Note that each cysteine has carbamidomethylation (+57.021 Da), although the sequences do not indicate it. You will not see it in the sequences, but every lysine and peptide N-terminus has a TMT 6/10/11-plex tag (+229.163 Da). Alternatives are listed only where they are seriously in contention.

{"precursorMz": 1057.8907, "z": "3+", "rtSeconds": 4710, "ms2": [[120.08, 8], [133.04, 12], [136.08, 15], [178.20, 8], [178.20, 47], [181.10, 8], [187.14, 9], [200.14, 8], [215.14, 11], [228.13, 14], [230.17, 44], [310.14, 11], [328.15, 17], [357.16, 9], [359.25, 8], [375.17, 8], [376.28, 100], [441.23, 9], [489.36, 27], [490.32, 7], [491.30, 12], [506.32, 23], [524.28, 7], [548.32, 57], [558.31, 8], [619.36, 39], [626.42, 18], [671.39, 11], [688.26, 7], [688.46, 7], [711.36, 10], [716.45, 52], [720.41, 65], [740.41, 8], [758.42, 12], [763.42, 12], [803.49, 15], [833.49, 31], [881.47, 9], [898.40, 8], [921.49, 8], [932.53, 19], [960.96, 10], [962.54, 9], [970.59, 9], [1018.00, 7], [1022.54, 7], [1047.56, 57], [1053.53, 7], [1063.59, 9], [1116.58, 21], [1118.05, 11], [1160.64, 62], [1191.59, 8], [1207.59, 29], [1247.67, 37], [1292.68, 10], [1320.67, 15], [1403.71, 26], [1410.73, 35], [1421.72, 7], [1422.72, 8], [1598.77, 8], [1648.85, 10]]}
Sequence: IFP(ox)ISEDCLTLNIYSPTEITAGDK (0.50) or other (0.50)
Labelled peaks:
m/z 120.08: imm F
m/z 133.04: imm C(cam)
m/z 136.08: imm Y
m/z 187.14: int. LT-CO
m/z 200.14: int. LN-CO
m/z 215.14: int. LT
m/z 228.13: int. LN
m/z 230.17: intact tag
m/z 310.14: int. PTE-H2O
m/z 328.15: int. PTE
m/z 357.16: int. CLT-H2O
m/z 359.25: y1-NH3
m/z 375.17: int. CLT
m/z 376.28: y1
m/z 441.23: int. PTEI
m/z 490.32: b2
m/z 491.30: y2
m/z 548.32: y3
m/z 619.36: y4
m/z 688.46: a4
m/z 716.45: b4
m/z 720.41: y5
m/z 803.49: b5
m/z 833.49: y6
m/z 932.53: b6
m/z 962.54: y7
m/z 1047.56: b7
m/z 1063.59: y8
m/z 1160.64: y9
m/z 1207.59: b8
m/z 1247.67: y10
m/z 1292.68: a9
m/z 1320.67: b9
m/z 1403.71: b10-H2O
m/z 1410.73: y11
m/z 1421.72: b10
m/z 1422.72: b10 isotope
m/z 1648.85: b12

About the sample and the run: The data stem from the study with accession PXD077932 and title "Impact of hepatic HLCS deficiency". Species: Mus musculus. Recorded for this sample: run type: fraction series; material: liver; genotype: Hlcs floxed; time: 24 h fasted; tmt mix: eGFP-injected control and iCre-injected Hlcs liver knockout; fraction: 3. Peptides were produced with trypsin as the protease. The instrument was Orbitrap Fusion Lumos, and the fragmentation method was HCD.